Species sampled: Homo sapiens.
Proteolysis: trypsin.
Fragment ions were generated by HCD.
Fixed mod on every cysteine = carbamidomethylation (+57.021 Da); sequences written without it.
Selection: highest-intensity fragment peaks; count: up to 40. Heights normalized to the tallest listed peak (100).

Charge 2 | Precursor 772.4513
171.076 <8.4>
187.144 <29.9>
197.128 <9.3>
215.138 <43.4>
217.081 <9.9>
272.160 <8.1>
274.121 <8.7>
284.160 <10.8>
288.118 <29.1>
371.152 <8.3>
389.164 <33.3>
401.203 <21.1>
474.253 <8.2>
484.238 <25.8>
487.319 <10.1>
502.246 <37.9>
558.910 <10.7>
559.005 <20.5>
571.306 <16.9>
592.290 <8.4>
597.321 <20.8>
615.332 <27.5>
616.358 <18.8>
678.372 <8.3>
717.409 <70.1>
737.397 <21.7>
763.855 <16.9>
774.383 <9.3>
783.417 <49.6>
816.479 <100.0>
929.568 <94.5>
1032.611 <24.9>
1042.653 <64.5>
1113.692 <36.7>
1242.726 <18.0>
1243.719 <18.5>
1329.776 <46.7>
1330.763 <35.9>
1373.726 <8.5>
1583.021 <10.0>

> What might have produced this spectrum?
ITSEALLVTQ(deam)QLVK
Conf.: 0.90
Other candidates: ITSEALLVTQQ(deam)LVK (0.05)
The doubt is over which residue is modified.

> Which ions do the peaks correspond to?
a(2) (187.14) | b(2)-H2O (197.13) | b(2) (215.14) | internal SE (217.08) | b(3)-H2O (284.16) | internal SEA (288.12) | internal TSEA (389.16) | internal SEAL (401.20) | a(5) (474.25) | b(5)-H2O (484.24) | y(4) (487.32) | b(5) (502.25) | b(6)-H2O (597.32) | b(6) (615.33) | y(5) (616.36) | y(6) (717.41) | y(7) (816.48) | y(8) (929.57) | y(9) (1042.65) | y(10) (1113.69) | y(11) (1242.73) | y(11) M+1 (1243.72) | y(12) (1329.78)

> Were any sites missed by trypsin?
No missed cleavages.

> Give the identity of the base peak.
Peak at m/z 816.479, assigned y(7): the last 7 residues (VTQQLVK), charge 1+.

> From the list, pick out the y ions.
y4, y5, y6, y7, y8, y9, y10, y11 and y12.